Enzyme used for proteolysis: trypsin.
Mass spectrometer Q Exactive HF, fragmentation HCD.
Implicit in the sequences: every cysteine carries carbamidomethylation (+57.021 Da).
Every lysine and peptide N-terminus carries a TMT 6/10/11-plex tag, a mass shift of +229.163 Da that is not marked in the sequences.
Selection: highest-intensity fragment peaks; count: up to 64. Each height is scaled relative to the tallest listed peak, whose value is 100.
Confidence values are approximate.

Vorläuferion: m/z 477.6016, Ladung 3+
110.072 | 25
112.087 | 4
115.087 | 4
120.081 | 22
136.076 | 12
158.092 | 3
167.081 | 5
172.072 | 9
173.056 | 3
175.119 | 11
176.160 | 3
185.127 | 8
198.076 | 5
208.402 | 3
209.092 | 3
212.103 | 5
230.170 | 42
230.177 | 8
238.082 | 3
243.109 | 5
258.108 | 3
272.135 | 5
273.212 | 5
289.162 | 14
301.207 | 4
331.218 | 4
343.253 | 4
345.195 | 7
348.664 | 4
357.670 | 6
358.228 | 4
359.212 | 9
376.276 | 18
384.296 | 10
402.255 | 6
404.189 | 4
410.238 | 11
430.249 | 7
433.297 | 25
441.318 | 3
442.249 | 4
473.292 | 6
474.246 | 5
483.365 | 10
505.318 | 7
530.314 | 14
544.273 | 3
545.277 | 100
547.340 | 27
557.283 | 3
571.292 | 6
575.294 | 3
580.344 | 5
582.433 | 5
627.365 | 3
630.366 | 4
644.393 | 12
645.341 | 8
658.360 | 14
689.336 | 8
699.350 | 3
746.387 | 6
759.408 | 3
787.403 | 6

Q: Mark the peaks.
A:
172.072  int NG
212.103  int PN
230.170  whole tag
331.218  a1
359.212  b1
376.276  y1
402.255  a2
430.249  b2
433.297  y2
530.314  y3-NH3
545.277  b3
547.340  y3
627.365  y4-NH3
630.366  a4
644.393  y4
658.360  b4
759.408  a5
787.403  b5

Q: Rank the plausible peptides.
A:
1. EADIEPNGK, probability 0.99

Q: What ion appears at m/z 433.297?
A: At m/z 433.297 the ion is y2, which denotes the last 2 residues (GK), charge 1+.

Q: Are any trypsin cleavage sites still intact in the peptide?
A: Missed sites: 0.